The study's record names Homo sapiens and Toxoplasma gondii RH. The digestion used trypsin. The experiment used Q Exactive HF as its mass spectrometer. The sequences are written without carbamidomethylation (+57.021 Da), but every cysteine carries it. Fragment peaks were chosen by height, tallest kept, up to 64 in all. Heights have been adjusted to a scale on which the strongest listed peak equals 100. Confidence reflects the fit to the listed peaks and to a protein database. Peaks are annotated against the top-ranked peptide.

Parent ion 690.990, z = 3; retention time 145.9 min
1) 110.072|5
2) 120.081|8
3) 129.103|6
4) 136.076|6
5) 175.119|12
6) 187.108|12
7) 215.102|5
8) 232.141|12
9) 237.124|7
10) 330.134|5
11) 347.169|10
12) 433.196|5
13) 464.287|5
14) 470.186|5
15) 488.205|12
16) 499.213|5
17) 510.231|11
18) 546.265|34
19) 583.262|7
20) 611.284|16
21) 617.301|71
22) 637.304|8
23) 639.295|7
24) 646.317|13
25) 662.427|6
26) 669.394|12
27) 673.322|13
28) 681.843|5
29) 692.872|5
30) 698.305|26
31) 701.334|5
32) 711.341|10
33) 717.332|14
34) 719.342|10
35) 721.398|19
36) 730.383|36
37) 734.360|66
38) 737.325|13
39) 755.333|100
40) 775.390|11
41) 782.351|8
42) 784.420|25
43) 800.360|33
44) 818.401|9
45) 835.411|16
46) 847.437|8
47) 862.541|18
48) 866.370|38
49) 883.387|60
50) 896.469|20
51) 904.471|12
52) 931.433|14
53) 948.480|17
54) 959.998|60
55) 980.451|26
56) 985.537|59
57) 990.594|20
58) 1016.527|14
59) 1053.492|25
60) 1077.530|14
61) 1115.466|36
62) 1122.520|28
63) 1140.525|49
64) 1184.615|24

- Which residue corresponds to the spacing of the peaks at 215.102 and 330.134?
  Difference 115.032, in line with aspartate (D) (residue mass 115.027).

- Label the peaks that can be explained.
  175.12 is y1, 232.14 is y2, 347.17 is y3, 510.23 is y4, 611.28 is y5, 698.31 is y6, 755.33 is y7, 883.39 is y8, 1053.49 is y10, 1140.53 is y11, 215.10 is b2, 330.13 is b3, 488.21 is b5, 931.43 is b9, 737.33 is y7-18, 866.37 is y8-17, 433.20 is y8-18^2, 1122.52 is y11-18, 470.19 is b5-18, 583.26 is b6-18, 711.34 is b7-18, 187.11 is a2, 136.08 is imm(Y)

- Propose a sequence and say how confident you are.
  DVDSAIQAMSGIQGSTYDGR
ID confidence: firm
Further peaks fit a co-eluting peptide: KLVGAEAISSIDVHPSGEQIIAGAENR/4 at m/z 691.12, with 546.27 is y5, 617.30 is y6, 669.39 is b7, 730.38 is y7